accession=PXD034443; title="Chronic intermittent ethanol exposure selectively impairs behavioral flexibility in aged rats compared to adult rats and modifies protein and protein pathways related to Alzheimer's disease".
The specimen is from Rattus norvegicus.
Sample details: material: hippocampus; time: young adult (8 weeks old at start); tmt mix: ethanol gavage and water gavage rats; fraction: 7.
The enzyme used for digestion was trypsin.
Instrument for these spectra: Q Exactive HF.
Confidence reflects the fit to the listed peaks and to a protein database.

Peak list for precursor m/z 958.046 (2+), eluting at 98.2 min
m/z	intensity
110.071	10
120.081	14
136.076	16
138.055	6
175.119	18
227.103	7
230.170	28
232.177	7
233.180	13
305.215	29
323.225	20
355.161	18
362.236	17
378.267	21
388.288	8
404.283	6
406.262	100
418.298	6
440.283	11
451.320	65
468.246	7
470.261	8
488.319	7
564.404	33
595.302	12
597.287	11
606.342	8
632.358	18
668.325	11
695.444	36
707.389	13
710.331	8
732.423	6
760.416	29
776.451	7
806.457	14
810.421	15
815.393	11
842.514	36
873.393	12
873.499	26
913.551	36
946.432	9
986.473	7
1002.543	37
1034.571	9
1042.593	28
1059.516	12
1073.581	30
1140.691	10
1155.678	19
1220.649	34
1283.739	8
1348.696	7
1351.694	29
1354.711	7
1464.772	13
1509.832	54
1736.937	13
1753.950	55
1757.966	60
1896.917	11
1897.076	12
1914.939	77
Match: [TMTpro]-TPEQLEAFMLK[TMTpro]
How sure: 0.99
Monoisotopic mass: 1914.0782 Da
Explained intensity: 57%
Cleavages seen: 9 of 10
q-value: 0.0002
Source protein: Proton-coupled zinc antiporter SLC30A9, mitochondrial (Slc30a9, A0A8I5ZUD8)
Taxon: Rattus norvegicus
Order taken from the database: P2-E3
Assignments: 120.08 [imm(F)], 227.10 [int. PE], 305.22 [tag ion], 355.16 [int. PEQ], 378.27 [a1], 406.26 [b1], 451.32 [y1], 468.25 [int. PEQL], 564.40 [y2], 597.29 [int. PEQLE], 632.36 [b3], 668.33 [int. PEQLEA], 695.44 [y3], 732.42 [a4], 760.42 [b4], 842.51 [y4], 873.50 [b5], 913.55 [y5], 1002.54 [b6], 1042.59 [y6], 1073.58 [b7], 1155.68 [y7], 1220.65 [b8], 1283.74 [y8], 1351.69 [b9], 1464.77 [b10], 1509.83 [y10]